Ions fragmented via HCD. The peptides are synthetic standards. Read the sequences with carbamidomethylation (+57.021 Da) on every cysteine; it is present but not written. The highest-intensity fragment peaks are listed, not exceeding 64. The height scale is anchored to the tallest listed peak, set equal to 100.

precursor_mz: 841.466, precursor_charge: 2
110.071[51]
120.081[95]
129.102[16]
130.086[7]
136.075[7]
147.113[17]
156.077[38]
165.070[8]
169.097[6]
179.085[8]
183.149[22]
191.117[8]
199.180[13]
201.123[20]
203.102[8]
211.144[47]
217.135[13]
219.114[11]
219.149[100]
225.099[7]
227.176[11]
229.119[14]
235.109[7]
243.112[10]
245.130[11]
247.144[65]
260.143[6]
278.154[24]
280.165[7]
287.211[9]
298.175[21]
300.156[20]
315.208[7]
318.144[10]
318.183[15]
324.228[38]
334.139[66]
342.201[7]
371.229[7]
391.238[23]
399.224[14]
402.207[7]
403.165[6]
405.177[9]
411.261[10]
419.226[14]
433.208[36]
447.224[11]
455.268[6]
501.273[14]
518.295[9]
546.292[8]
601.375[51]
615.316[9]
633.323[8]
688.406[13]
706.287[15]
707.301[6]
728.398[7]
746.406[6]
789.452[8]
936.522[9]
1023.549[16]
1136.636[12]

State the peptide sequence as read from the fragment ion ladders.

In neutral form, the 2+ precursor at m/z 841.466 has a mass of 1680.917 Da.

Reading the y ions from the C-terminus, with water plus a proton (19.018) as the start:
y1 147.113: +128.095 = K
y2 278.154: +131.041 = M
y3 391.238: +113.084 = L/I
y5 601.375: +210.137 = tentatively L/I + P, order unknown
y6 688.406: +87.031 = S
y7 789.452: +101.046 = T
y8 936.522: +147.070 = F
y9 1023.549: +87.027 = S
y10 1136.636: +113.087 = L/I
How far from the last y ion to MH+? 545.29 = a gap (residues unknown)

Start at 1.007 (a proton) and follow the b series from the N-terminus:
b2 247.144: +246.137 = tentatively F + V, order unknown
b3 318.183: +71.039 = A
b4 433.208: +115.025 = D
b5 546.292: +113.084 = L/I
b7 746.406: +200.114 = tentatively L/I + S, or T + V, order unknown

Reading, N- to C-terminus: <gap 246.137>ADLLSFTS<gap 210.137>LMK (unresolved stretches are given as masses). Read L as L or I.

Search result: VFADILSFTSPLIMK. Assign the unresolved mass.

246.137 Da is VF, whose residues add up to 246.137.
210.137 Da is PL, whose residues add up to 210.137.
Peptide mass: 1680.916 Da (calculated).

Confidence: firm, 99%
Fragment matches: immonium F (120.081), y1-18 (129.102), y1-17 (130.086), y1 (147.113), int(PL-28) (183.149), int(FA-28) (191.117), int(IL-28) (199.180), int(LS) (201.123), int(PL) (211.144), int(IM-28) (217.135), int(FA) (219.114), a2 (219.149), int(IL) (227.176), int(DI) (229.119), int(SF) (235.109), int(IM) (245.130), b2 (247.144), y2-18 (260.143), y2 (278.154), int(SPL-18) (280.165), int(SPL) (298.175), int(ADI) (300.156), b3 (318.183), int(PLI) (324.228), int(FAD) (334.139), int(DIL) (342.201), y3 (391.238), int(TSPL) (399.224), int(SPLI) (411.261), b4 (433.208), int(FADI) (447.224), int(PLIM) (455.268), a5 (518.295), b5 (546.292), y5 (601.375), y6 (688.406), b7-18 (728.398), b7 (746.406), y7 (789.452), y8 (936.522), y9 (1023.549), y10 (1136.636)